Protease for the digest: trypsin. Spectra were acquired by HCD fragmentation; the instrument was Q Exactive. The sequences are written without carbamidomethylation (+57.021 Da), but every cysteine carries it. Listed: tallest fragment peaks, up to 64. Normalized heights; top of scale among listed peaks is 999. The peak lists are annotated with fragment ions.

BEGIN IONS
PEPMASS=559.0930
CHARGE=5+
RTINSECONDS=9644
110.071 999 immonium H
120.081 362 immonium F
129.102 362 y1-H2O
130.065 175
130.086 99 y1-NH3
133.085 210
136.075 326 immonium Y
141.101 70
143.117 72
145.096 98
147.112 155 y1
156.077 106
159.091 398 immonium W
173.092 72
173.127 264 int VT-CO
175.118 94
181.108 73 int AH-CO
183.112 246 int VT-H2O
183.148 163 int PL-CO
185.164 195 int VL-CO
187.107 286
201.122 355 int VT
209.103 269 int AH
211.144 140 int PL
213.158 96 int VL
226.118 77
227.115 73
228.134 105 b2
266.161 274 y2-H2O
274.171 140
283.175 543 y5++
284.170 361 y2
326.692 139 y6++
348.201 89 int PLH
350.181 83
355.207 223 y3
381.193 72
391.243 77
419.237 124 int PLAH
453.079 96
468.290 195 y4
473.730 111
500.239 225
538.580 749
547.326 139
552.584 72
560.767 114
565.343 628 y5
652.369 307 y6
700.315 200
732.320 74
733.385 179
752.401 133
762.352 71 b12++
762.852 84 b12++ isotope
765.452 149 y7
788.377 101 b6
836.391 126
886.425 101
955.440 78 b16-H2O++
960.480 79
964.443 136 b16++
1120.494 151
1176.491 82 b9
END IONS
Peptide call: LNYHM(+15.99)LWSDPLHFVTGVLSPLAHK - fairly confident, 90%
Modifications: oxidation on M5
Chemical formula: C131H195N33O33S
Calculated monoisotopic mass: 2790.4316 Da
Error: -1.1 ppm
Matched intensity: 66%